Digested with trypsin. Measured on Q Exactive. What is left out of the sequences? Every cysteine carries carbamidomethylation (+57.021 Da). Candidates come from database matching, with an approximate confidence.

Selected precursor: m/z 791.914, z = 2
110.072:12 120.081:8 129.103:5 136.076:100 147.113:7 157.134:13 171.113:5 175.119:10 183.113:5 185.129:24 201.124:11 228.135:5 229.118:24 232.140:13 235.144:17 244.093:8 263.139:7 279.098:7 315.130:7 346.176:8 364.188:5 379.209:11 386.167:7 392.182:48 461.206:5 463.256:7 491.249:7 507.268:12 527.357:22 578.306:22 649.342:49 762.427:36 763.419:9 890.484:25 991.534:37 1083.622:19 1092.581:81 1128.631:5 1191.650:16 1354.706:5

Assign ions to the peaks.
y1+ +R: 175.119
y2+ +G: 232.140
y3+ +F: 379.209
y4+ +Q: 507.268
y5+ +A: 578.306
y6+ +A: 649.342
y7+ +I: 762.427
y8+ +Q: 890.484
y9+ +T: 991.534
y10+ +T: 1092.581
y11+ +V: 1191.650
y12+ +Y: 1354.706
b2+ +LD: 229.118
b3+ +Y: 392.182
b4+ +V: 491.249
a2+: 201.124
a3+: 364.188
a4+: 463.256
IA-CO internal: 157.134
IA internal: 185.129
YV-CO internal: 235.144
YV internal: 263.139
DY internal: 279.098
Imm-F: 120.081
Imm-Y: 136.076

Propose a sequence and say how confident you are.
LDYVTTQIAAQFGR - 99%